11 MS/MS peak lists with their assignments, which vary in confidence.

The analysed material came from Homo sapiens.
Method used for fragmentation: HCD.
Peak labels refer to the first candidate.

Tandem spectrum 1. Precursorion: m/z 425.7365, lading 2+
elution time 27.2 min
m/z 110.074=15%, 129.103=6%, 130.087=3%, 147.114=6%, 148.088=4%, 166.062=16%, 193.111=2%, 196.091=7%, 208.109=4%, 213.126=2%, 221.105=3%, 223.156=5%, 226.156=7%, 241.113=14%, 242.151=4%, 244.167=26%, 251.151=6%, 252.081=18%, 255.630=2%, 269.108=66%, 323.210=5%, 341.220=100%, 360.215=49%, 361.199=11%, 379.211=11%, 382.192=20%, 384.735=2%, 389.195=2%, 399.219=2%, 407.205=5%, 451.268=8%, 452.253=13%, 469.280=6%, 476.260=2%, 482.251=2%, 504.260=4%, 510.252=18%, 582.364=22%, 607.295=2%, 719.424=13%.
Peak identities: 341.220 y3; 269.108 b2; 360.215 y6++; 244.167 y2; 582.364 y5; 382.192 b3; 510.252 b4; 110.074 imm H; 241.113 a2; 452.253 y4-NH3; 719.424 y6; 379.211 internal HIQ; 451.268 y4-H2O; 226.156 y2-H2O; 469.280 y4; 129.103 y1-H2O; 147.114 y1; 251.151 internal HI; 223.156 internal HI-CO; 323.210 y3-H2O; 242.151 internal IQ; 130.087 y1-NH3; 255.630 b4++
Sequence: MHIQPPK
How sure: firm, 99%
Formula: C38H63N11O9S | Source protein: Mediator of RNA polymerase II transcription subunit 19 (MED19, A0JLT2) | Measured neutral mass: 849.458 Da

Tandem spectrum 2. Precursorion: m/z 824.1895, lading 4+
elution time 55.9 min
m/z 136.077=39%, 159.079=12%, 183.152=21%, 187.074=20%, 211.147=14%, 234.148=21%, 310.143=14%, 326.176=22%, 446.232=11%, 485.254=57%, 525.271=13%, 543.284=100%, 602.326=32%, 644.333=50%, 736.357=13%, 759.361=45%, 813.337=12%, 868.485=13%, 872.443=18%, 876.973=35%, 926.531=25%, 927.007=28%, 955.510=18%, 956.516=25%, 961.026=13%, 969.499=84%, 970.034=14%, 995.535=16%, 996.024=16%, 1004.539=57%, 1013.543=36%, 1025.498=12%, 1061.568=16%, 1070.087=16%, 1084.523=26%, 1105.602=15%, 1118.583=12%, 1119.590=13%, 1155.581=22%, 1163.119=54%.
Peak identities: 543.284 y5; 969.499 y9; 1004.539 b18-H2O++; 485.254 y9++; 1163.119 b21++; 644.333 y6; 759.361 y7; 136.077 imm Y; 1013.543 b18++; 876.973 b15++; 1084.523 y10; 926.531 b16++; 1155.581 y11; 326.176 internal DPL; 234.148 y2; 183.152 internal IP-CO; 187.074 internal AD; 872.443 y8; 1061.568 b19-NH3++; 1070.087 b19++; 1105.602 b20++; 970.034 b17++; 310.143 internal PPD; 211.147 internal IP; 868.485 b15-NH3++; 525.271 y5-H2O; 961.026 b17-H2O++; 159.079 internal AD-CO; 446.232 y4
Sequence: GKKAYDYFQ[Deamidated]AKKIPIVSSLADPLDTPPDSK
How sure: good, 90%
Formula: C151H237N35O47 | Measured neutral mass: 3292.729 Da

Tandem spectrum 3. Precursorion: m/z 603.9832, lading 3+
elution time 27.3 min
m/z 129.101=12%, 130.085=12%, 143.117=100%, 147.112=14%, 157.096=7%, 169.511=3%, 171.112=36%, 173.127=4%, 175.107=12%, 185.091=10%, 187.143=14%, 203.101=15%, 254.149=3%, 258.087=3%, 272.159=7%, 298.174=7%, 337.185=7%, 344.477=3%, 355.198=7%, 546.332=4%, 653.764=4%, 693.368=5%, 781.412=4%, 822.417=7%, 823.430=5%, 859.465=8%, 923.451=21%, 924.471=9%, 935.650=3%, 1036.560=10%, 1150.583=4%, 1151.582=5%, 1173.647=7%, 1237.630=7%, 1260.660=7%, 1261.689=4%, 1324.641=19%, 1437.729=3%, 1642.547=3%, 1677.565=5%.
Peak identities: 143.117 a2; 171.112 b2; 923.451 y8; 1324.641 y12; 203.101 internal TT; 147.112 y1; 129.101 y1-H2O; 175.107 internal TT-CO; 130.085 y1-NH3; 185.091 internal TT-H2O; 859.465 y8-CH4SO; 1237.630 y11; 355.198 b4-H2O; 157.096 internal GV; 822.417 y7; 272.159 b3; 693.368 y6; 1151.582 y10 isotope; 546.332 y5; 1150.583 y10; 1437.729 y13; 254.149 b3-H2O
Sequence: AVTTISSNLTEM[Oxidation]SRGVK
How sure: firm, 99%
Formula: C74H132N22O28S | Source protein: Talin-1 (TLN1, Q9Y490) | Measured neutral mass: 1808.928 Da

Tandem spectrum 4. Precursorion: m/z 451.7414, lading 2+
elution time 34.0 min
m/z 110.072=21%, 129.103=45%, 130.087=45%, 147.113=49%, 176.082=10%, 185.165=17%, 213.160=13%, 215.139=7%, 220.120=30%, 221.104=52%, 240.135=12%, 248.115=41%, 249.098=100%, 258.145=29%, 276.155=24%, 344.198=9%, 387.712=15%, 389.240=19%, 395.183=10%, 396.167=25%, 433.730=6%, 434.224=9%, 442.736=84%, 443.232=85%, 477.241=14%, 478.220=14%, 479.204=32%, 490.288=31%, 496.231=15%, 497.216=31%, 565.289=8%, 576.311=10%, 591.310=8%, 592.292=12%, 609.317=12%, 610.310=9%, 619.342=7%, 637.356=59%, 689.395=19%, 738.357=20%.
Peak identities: 249.098 b2-NH3; 443.232 precursor-NH3++; 442.736 precursor-H2O++; 637.356 y5; 147.113 y1; 130.087 y1-NH3; 129.103 y1-H2O; 248.115 b2-H2O; 490.288 y4; 497.216 b4-NH3; 258.145 y2-H2O; 396.167 b3-NH3; 276.155 y2; 110.072 imm H; 738.357 b6-H2O; 389.240 y3; 387.712 y6++; 496.231 b4-H2O; 609.317 b5-H2O; 395.183 b3-H2O; 215.139 internal TL; 619.342 y5-H2O
Sequence: QHFTLEK
How sure: firm, 99%
Formula: C41H63N11O12 | Source protein: Alpha-1,3-mannosyl-glycoprotein 4-beta-N-acetylglucosaminyltransferase B (MGAT4B, Q9UQ53) | Measured neutral mass: 901.468 Da

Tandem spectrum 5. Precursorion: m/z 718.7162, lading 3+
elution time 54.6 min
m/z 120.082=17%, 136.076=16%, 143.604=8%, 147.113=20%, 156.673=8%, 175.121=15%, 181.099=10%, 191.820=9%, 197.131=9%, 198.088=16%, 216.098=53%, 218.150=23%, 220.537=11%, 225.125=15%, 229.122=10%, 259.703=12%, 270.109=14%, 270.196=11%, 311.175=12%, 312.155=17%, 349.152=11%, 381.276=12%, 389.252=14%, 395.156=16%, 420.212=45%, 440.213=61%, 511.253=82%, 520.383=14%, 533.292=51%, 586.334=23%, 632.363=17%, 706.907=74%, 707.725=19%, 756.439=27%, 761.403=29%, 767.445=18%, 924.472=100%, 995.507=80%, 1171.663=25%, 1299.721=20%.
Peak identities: 924.472 y8; 995.507 y9; 533.292 y5; 420.212 y4; 761.403 y7; 218.150 y2; 147.113 y1; 120.082 imm F; 632.363 y6; 136.076 imm Y
Sequence: [Carbamyl]-ERKFKQVAEAYEVLSDAK
How sure: good, 85%
Other contenders: none of these (speculative, 15%)
Formula: C95H152N26O31 | Source protein: DnaJ homolog subfamily B member 6 (DNAJB6, O75190) | Measured neutral mass: 2153.127 Da

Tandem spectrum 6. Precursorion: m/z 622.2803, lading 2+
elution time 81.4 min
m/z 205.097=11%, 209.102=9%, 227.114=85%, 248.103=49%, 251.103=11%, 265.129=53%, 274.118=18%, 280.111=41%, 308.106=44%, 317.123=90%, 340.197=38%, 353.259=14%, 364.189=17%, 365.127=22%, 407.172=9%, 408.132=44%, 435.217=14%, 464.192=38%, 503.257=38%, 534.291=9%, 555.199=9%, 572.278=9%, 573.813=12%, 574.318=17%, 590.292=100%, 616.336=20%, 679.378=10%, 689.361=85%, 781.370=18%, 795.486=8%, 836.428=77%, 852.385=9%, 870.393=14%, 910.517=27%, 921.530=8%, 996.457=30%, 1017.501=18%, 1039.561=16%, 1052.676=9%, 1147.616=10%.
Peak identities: 590.292 y5; 689.361 y6; 227.114 y2; 836.428 y7; 248.103 b2; 408.132 b3; 308.106 internal FC[Carbamidomethyl]; 280.111 internal FC[Carbamidomethyl]-CO; 503.257 y4; 340.197 y3; 996.457 y8; 251.103 internal SY; 209.102 y2-H2O; 555.199 b4; 407.172 internal C[Carbamidomethyl]FV
Sequence: [Carbamyl]-GFC[Carbamidomethyl]FVSYLAH
How sure: firm, 99%
Formula: C58H78N14O15S | Source protein: Aminopeptidase B (RNPEP, Q9H4A4) | Measured neutral mass: 1242.546 Da

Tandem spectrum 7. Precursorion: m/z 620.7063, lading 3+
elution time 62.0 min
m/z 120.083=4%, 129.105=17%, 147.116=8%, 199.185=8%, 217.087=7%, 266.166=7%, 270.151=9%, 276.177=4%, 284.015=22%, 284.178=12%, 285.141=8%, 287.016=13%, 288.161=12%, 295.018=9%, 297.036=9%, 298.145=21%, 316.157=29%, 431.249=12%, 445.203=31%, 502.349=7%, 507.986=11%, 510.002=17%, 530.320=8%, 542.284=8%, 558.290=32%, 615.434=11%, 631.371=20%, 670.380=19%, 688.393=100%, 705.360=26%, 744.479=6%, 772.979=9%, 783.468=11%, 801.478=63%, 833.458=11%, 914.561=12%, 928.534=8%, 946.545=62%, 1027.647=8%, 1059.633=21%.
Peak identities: 670.380 y6-H2O; 431.249 y3; 914.561 y8; 1027.647 y9; 120.083 imm F
Sequence: VASVYKGKLLIGTVFHK
How sure: tentative, 60%
Other contenders: none of these (tentative, 40%)
Measured neutral mass: 1859.097 Da

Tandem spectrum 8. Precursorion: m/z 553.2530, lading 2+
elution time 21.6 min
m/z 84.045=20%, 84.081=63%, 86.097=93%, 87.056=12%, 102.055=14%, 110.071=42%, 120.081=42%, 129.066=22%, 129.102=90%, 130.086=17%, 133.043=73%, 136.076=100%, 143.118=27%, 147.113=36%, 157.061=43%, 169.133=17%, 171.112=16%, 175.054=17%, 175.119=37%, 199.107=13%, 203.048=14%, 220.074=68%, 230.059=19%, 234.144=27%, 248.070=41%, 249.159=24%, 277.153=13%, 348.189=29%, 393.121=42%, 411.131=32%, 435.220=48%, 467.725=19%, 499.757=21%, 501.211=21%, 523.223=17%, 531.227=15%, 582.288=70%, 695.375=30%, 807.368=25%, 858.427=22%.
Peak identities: 136.076 imm Y; 86.097 imm L/I; 129.102 y1-H2O; 133.043 a1; 582.288 y5; 220.074 a2; 84.081 imm K-NH3; 435.220 y4; 393.121 b3-H2O; 120.081 imm F; 248.070 b2; 147.113 y1; 411.131 b3; 695.375 y6; 348.189 y3; 234.144 y2; 249.159 internal YI-CO; 858.427 y7; 230.059 b2-H2O; 130.086 y1-NH3; 277.153 internal YI; 87.056 imm N
Sequence: C[Carbamidomethyl]SYIFSNSK
How sure: firm, 99%
Formula: C48H72N12O16S | Measured neutral mass: 1104.491 Da

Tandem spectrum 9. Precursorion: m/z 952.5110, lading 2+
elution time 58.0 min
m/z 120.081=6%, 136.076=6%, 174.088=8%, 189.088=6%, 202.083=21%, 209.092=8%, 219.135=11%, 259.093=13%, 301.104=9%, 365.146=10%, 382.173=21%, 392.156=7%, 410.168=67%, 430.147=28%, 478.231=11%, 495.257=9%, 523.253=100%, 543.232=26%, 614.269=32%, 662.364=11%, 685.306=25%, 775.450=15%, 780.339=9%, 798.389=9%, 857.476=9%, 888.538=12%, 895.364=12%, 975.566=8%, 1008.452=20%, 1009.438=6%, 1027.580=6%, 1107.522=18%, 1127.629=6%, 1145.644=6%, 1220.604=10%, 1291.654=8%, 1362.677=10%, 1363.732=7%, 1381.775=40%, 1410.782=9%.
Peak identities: 523.253 b5; 410.168 b4; 1381.775 y14; 202.083 internal SN; 382.173 a4; 219.135 y2; 1410.782 b14; 495.257 a5; 857.476 y8; 174.088 internal SN-CO; 209.092 b2; 392.156 b4-H2O; 1027.580 y10; 189.088 internal ST
Sequence: [Gln->pyro-Glu]-QPSNLPGTVAVHILSSTSL
How sure: good, 90%
Formula: C84H138N22O28 | Source protein: Calpain-5 (CAPN5, O15484) | Measured neutral mass: 1903.007 Da

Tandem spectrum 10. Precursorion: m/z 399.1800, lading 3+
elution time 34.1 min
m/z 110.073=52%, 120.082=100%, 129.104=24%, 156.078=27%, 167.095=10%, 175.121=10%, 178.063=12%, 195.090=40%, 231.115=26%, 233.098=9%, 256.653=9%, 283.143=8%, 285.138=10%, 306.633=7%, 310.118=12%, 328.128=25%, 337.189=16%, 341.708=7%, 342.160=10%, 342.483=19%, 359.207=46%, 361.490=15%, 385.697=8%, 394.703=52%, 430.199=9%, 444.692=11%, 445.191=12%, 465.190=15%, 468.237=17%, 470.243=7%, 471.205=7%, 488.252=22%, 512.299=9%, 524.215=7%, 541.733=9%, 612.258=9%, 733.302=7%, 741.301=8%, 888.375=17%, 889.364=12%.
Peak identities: 120.082 imm F; 110.073 imm H; 195.090 internal GH; 156.078 y1; 328.128 y3; 342.483 y8+++; 888.375 y7; 361.490 y9+++; 465.190 y4; 310.118 y3-H2O; 445.191 y7++ isotope; 444.692 y7++; 167.095 internal GH-CO; 342.160 internal GHF; 285.138 internal HF; 612.258 y5; 541.733 y9++; 233.098 y4++; 741.301 y6; 471.205 internal GHFE; 306.633 y5++
Sequence: IGHFEFHGDH
How sure: good, 90%
Formula: C55H70N16O15 | Source protein: Integral membrane protein GPR180 (GPR180, Q86V85) | Measured neutral mass: 1194.518 Da

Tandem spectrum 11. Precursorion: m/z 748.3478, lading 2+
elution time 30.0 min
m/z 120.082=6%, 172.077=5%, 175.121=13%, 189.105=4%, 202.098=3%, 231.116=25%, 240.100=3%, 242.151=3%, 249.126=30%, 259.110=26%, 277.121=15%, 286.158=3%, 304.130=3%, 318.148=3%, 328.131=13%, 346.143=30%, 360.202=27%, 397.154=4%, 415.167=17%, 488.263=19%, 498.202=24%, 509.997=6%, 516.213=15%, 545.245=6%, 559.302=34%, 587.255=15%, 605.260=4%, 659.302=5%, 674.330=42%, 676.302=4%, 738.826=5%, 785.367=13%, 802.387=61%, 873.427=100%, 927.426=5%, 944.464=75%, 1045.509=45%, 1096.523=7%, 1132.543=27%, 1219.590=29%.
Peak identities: 873.427 y8; 944.464 y9; 802.387 y7; 1045.509 y10; 674.330 y6; 559.302 y5; 249.126 a2; 346.143 b3-H2O; 1219.590 y12; 1132.543 y11; 360.202 y3; 259.110 b2-H2O; 488.263 y4; 277.121 b2; 785.367 y7-NH3; 175.121 y1; 120.082 imm F; 927.426 y9-NH3; 605.260 b6-H2O; 676.302 b7-H2O; 286.158 y2-NH3
Sequence: [Acetyl]-SFSSTAAQDAQGQR
How sure: firm, 99%
Formula: C60H94N20O25 | Source protein: Integral membrane protein GPR180 (GPR180, Q86V85) | Measured neutral mass: 1494.681 Da